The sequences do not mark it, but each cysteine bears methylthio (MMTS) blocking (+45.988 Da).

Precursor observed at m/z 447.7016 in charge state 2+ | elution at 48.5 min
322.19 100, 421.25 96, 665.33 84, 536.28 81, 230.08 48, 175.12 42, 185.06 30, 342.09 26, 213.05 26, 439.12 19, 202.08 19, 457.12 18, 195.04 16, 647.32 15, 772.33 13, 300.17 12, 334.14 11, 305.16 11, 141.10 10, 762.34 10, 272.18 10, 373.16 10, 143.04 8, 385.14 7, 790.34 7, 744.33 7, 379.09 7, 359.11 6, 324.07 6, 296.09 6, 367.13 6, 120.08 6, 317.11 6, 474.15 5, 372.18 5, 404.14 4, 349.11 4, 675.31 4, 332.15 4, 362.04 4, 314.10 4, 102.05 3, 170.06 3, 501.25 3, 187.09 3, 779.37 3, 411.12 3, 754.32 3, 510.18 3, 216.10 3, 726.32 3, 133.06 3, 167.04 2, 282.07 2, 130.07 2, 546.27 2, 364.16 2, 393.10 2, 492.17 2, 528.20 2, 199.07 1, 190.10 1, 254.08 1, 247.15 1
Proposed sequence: DNEDVFR (confidence 0.99)
PTMs: none
Formula: C37H55N11O15
Calculated monoisotopic mass: 893.3879 Da
Precursor mass error: +0.8 ppm
Share of listed intensity explained: 69%
Cleavages seen: 6 of 6
Protein: Myoglobin-1 (myb-1, G3C8V8)
Residues: 101-107
Cleavage: one end was not made by the enzyme
Stretches of unproven order: none
Fragment annotation:
102.05: imm(E)
120.08: imm(F)
175.12: y1
202.08: a2
213.05: b2-NH3
230.08: b2
247.15: int. VF
305.16: y2-NH3
322.19: y2
342.09: b3-NH3
421.25: y3
457.12: b4-NH3
474.15: b4
536.28: y4
647.32: y5-H2O
665.33: y5
762.34: y6-NH3
779.37: y6

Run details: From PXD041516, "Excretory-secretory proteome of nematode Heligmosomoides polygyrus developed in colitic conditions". Sample from Heligmosomoides polygyrus bakeri. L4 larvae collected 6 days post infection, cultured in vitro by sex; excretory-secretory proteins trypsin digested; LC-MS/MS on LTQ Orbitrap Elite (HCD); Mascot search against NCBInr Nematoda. Recorded for this sample: material: excretory-secretory products; time: L4 stage (6 days post infection). Proteins were proteolysed with trypsin. MS/MS acquired on LTQ Orbitrap Elite.